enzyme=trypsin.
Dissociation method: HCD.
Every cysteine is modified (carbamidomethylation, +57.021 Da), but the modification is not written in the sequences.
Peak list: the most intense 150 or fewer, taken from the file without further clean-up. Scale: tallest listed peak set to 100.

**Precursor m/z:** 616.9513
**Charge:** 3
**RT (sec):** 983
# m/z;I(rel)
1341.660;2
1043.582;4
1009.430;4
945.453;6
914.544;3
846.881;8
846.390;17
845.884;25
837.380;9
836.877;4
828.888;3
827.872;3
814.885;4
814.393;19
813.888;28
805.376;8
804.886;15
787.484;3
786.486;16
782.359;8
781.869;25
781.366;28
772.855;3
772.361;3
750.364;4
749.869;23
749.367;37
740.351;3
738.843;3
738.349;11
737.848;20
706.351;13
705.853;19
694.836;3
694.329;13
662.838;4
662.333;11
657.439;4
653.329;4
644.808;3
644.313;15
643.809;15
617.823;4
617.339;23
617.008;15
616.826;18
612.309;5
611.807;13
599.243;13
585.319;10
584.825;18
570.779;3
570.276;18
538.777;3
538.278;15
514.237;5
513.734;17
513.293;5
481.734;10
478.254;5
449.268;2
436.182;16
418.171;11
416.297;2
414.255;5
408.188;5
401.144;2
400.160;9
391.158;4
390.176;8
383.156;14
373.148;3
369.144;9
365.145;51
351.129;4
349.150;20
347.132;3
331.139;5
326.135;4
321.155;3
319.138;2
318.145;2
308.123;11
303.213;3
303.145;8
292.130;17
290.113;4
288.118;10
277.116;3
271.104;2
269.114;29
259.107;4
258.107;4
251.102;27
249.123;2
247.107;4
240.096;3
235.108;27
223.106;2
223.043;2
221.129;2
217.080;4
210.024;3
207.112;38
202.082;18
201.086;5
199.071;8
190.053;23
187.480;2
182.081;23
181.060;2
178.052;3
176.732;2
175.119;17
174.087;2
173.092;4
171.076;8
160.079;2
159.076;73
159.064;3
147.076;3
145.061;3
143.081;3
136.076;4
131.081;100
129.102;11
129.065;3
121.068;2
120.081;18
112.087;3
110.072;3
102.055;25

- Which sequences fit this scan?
  SAESSTFLGTTSSDM[Oxidation]RR
Match probability: 99%

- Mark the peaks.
  Imm-E at 102.06; Imm-R-NH3 at 112.09; Imm-F at 120.08; a2 at 131.08; b2 at 159.08; b2 iso1 at 160.08; y1 at 175.12; b3 at 288.12; y3-CH4SO at 414.26; y3 at 478.25; y9-CH4SO²⁺ at 481.73; y9²⁺ at 513.73; y9²⁺ iso1 at 514.24; y10-CH4SO²⁺ at 538.28; y10-CH4SO²⁺ iso1 at 538.78; y10²⁺ at 570.28; y10²⁺ iso1 at 570.78; y11-CH4SO²⁺ at 611.81; y11-CH4SO²⁺ iso1 at 612.31; y11²⁺ at 643.81; y11²⁺ iso1 at 644.31; y12-CH4SO²⁺ at 662.33; y12-CH4SO²⁺ iso1 at 662.84; y12²⁺ at 694.33; y12²⁺ iso1 at 694.84; y13-CH4SO²⁺ at 705.85; y13-CH4SO²⁺ iso1 at 706.35; y13²⁺ at 737.85; y13²⁺ iso1 at 738.35; y14-CH4SO²⁺ at 749.37; y14-CH4SO²⁺ iso1 at 749.87; y14-H2O²⁺ at 772.36; y14²⁺ at 781.37; y14²⁺ iso1 at 781.87; b8-H2O at 805.38; y15-CH4SO²⁺ at 813.89; y15-CH4SO²⁺ iso1 at 814.39; y15-H2O²⁺ at 836.88; y15-NH3²⁺ at 837.38; y15²⁺ at 845.88; y15²⁺ iso1 at 846.39; y9-NH3 at 1009.43

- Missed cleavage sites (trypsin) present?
  Total missed: 1 (after R16).